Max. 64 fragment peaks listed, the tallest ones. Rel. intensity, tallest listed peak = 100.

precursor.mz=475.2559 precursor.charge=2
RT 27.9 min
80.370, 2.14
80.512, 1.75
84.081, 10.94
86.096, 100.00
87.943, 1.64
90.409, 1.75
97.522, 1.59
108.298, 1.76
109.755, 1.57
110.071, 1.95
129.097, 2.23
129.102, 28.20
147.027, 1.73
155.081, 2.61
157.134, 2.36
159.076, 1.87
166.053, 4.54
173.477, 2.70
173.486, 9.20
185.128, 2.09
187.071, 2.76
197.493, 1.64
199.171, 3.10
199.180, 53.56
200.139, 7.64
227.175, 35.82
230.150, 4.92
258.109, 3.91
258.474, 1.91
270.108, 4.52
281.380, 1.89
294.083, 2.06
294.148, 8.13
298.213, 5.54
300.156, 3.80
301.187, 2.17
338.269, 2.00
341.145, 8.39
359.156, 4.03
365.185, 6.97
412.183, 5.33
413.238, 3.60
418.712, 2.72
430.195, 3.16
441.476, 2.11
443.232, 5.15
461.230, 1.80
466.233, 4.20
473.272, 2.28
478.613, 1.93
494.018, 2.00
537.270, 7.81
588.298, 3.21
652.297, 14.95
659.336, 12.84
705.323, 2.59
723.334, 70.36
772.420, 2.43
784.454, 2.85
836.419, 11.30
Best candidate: ILADATAKM(ox) (prob. 99%)
Formula: C40H72N10O14S
Calculated monoisotopic mass: 948.4950 Da
Source protein: Talin-1 (TLN1, Q9Y490)
Residues: 862-870
Organism: Homo sapiens
Neutral mass: 948.497 Da
Order not fixed by the main ion series: none
Identified fragments: 166.053 [y1 +M(ox)] | 294.148 [y2 +K] | 365.185 [y3 +A] | 466.233 [y4 +T] | 537.270 [y5 +A] | 652.297 [y6 +D] | 723.334 [y7 +A] | 836.419 [y8 +L] | 418.712 [y8 2+] | 227.175 [b2 +IL] | 298.213 [b3 +A] | 413.238 [b4 +D] | 784.454 [b8] | 230.150 [y2-CH4SO] | 301.187 [y3-CH4SO] | 473.272 [y5-CH4SO] | 588.298 [y6-CH4SO] | 659.336 [y7-CH4SO] | 705.323 [y7-H2O] | 772.420 [y8-CH4SO] | 199.180 [a2] | 157.134 [LA-CO internal] | 159.076 [AD-CO internal] | 185.128 [LA internal] | 187.071 [AD internal] | 200.139 [AK internal] | 258.109 [ADA internal] | 300.156 [LAD internal] | 359.156 [ADAT internal] | 84.081 [immonium K-NH3] | 86.096 [immonium L/I]

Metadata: This sample is of Homo sapiens origin. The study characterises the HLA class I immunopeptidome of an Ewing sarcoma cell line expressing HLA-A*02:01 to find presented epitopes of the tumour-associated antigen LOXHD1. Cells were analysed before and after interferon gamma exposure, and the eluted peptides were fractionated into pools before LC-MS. Prep note: protease digestion skipped. Fragmentation by HCD; spectra measured on Orbitrap Fusion.